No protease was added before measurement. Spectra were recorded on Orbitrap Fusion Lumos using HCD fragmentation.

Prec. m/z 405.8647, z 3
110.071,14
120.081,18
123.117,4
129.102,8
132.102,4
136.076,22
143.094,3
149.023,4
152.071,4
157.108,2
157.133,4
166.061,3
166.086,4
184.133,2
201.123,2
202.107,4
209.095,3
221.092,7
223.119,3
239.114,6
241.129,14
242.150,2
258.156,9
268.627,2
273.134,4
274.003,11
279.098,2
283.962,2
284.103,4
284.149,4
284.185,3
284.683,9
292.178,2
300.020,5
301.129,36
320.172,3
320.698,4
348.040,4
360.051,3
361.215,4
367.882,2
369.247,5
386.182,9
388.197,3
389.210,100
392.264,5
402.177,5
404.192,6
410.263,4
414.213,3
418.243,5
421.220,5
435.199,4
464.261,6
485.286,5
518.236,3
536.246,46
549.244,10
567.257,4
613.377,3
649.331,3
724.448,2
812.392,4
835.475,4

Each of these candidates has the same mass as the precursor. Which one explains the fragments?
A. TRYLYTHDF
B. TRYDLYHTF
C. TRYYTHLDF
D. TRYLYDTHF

(B)
Matching b and y ions: 3 for A, 9 for B, 3 for C and 5 for D.

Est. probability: 99%
Assignments: {"H immonium": 110.07, "F immonium": 120.08, "Y immonium": 136.08, "y1": 166.09, "b3-H2O(2+)": 202.11, "b2-NH3": 241.13, "b2": 258.16, "b4(2+)": 268.63, "y3-H2O": 386.18, "YHT internal": 402.18, "y3": 404.19, "LYH internal": 414.21, "b3": 421.22, "RYD internal": 435.20, "b4-H2O": 518.24, "b4": 536.25, "y4-H2O": 549.24, "y4": 567.26, "b5": 649.33, "b6": 812.39}